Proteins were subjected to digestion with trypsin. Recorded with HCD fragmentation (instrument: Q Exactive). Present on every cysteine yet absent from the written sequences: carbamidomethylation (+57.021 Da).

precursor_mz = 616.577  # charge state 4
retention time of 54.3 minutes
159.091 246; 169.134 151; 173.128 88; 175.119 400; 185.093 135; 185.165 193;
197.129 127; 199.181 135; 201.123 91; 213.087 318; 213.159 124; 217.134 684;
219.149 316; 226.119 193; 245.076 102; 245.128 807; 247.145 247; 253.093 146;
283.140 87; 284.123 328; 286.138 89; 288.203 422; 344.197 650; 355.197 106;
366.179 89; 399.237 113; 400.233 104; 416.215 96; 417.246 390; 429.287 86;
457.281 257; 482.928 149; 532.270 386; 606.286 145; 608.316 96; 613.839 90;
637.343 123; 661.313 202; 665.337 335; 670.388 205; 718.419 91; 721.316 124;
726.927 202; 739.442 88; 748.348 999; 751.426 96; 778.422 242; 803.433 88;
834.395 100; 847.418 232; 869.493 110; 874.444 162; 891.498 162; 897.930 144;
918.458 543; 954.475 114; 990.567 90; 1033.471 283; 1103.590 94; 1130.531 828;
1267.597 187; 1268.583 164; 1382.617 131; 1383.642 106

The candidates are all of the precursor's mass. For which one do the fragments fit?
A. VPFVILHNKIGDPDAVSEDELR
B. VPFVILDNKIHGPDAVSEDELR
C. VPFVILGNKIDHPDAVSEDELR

Answer: C

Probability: 0.99
What each peak is: 169.134 -> a2; 175.119 -> y1; 185.093 -> int. PD-28; 185.165 -> int. VI-28; 197.129 -> b2; 213.087 -> int. PD; 213.159 -> int. VI; 217.134 -> int. PF-28; 219.149 -> int. FV-28; 245.076 -> int. ED; 245.128 -> int. PF; 247.145 -> int. FV; 253.093 -> int. DH; 284.123 -> int. PDA; 286.138 -> int. DAV; 288.203 -> y2; 344.197 -> b3; 366.179 -> int. IDH; 399.237 -> y3-18; 417.246 -> y3; 457.281 -> int. PFVI; 532.270 -> y4; 661.313 -> y5; 748.348 -> y6; 847.418 -> y7; 897.930 -> y16^2; 918.458 -> y8; 954.475 -> y17^2; 1033.471 -> y9; 1130.531 -> y10; 1267.597 -> y11; 1382.617 -> y12